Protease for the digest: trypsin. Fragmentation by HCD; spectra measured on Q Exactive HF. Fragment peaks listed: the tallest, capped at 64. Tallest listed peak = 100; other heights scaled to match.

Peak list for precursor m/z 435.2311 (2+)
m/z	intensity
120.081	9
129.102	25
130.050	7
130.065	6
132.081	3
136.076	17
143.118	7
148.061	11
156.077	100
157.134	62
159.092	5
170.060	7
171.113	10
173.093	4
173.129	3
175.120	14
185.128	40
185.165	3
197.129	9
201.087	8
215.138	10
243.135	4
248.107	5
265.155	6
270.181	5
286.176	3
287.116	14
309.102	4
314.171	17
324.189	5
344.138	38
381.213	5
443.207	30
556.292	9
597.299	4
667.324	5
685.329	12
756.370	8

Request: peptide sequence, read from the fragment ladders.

Since the precursor at m/z 435.2311 has charge 2+, its neutral mass is 868.448 Da.

From the C-terminus, the y series, with water plus one proton (19.018) as its origin:
y1 156.077: +137.059 = H
y2 287.116: +131.039 = M
y3 344.138: +57.022 = G
y4 443.207: +99.069 = V
y5 556.292: +113.085 = L/I
y6 685.329: +129.037 = E
y7 756.370: +71.041 = A
From the last y ion up to MH+: 113.08 = L/I

The b series is read from the N-terminus and starts from a proton (1.007):
b2 185.128: +184.121 = perhaps A + L/I (order unknown)
b3 314.171: +129.043 = E

LAEIVGMH matches; calculated mass 868.448 Da. The mass differences alone cannot distinguish L from I.

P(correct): 0.99
Explained peaks:
m/z 156.077: y1
m/z 157.134: a2
m/z 185.128: b2
m/z 344.138: y3
m/z 443.207: y4
m/z 314.171: b3
m/z 287.116: y2
m/z 685.329: y6
m/z 215.138: int(EI-CO)
m/z 556.292: y5
m/z 201.087: int(AE)
m/z 756.370: y7
m/z 270.181: int(IVG)
m/z 667.324: y6-H2O
m/z 173.093: int(AE-CO)
m/z 243.135: int(EI)
m/z 286.176: a3